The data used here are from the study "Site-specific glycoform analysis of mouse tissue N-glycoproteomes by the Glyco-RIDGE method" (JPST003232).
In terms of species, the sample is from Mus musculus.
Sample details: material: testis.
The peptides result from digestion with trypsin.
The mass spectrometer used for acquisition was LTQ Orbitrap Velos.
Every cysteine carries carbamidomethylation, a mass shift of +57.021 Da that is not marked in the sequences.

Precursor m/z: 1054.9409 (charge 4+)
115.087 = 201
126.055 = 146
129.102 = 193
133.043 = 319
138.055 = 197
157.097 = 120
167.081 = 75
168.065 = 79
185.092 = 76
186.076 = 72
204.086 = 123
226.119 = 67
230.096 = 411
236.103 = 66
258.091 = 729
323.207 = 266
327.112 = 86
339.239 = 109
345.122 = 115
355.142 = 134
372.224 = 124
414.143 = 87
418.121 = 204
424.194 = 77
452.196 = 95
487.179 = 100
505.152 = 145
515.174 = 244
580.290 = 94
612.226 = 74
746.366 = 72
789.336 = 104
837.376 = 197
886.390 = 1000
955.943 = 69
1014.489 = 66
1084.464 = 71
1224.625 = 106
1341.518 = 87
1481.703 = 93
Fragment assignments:
| m/z | ion |
|---|---|
| 129.102 | y_1-H2O |
| 133.043 | imm(C(cam)) |
| 157.097 | a_2 |
| 167.081 | b_2-H2O |
| 185.092 | b_2 |
| 323.207 | internal PPK |
| 327.112 | b_3-H2O |
| 339.239 | internal PLK |
| 345.122 | b_3 |
| 355.142 | internal CPP |
| 372.224 | y_3 |
| 418.121 | internal PCC |
| 452.196 | internal PCPP |
| 505.152 | b_4 |
| 515.174 | internal PCCP |
| 580.290 | internal PPKPC |
| 612.226 | internal PCCPP |
| 789.336 | y_6 |
| 886.390 | y_7 |
| 955.943 | y_16++ |
| 1014.489 | y_8 |
| 1224.625 | y_10 |
| 1341.518 | b_11 |
| 1481.703 | y_12 |
Hits:
#1 SPCCPPKPCPCPPPCPCPCPATCPCPLKPPCCPQK, probability 90%
Precursor mass error: -0.4 ppm
Bond coverage: 11 of 34
Neutral mass: 4215.734 Da